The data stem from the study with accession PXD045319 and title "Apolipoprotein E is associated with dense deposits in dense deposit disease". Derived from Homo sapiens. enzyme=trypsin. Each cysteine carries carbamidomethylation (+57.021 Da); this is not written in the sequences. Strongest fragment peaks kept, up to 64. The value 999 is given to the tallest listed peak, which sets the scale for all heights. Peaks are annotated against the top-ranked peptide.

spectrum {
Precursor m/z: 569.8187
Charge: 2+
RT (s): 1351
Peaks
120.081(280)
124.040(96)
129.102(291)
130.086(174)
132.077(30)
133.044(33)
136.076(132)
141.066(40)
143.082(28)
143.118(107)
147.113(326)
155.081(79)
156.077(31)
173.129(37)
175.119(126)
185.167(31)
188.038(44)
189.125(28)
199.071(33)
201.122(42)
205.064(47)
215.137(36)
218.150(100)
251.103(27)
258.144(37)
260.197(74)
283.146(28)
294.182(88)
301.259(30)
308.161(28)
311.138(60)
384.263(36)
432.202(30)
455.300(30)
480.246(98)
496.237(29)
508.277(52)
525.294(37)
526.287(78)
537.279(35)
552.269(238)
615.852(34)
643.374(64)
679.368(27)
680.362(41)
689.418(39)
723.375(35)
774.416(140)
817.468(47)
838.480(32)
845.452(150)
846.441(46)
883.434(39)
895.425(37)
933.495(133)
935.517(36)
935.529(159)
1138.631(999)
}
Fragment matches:
y1 +K: 147.113
y2 +F: 294.182
y8: 883.434
b3 +K(me)IQ: 384.263
b4 +A: 455.300
b6 +ST: 643.374
b7 +M: 774.416
b8 +A: 845.452
y1-18: 129.102
y1-17: 130.086
b5-17: 525.294
precursor: 1138.631
imm F: 120.081
Peptide call: K(me)IQASTMAFK (confidence 90%)
Modified residues: methylation on K1
Elemental formula: C51H87N13O14S
Theoretical neutral mass: 1137.6216 Da
Error: +1.1 ppm
Bond coverage: 7 of 9
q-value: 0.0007
Protein: Transgelin-2 (TAGLN2, P37802)
Protein positions: 79-88
Protein's organism: Homo sapiens
Precursor neutral mass: 1137.623 Da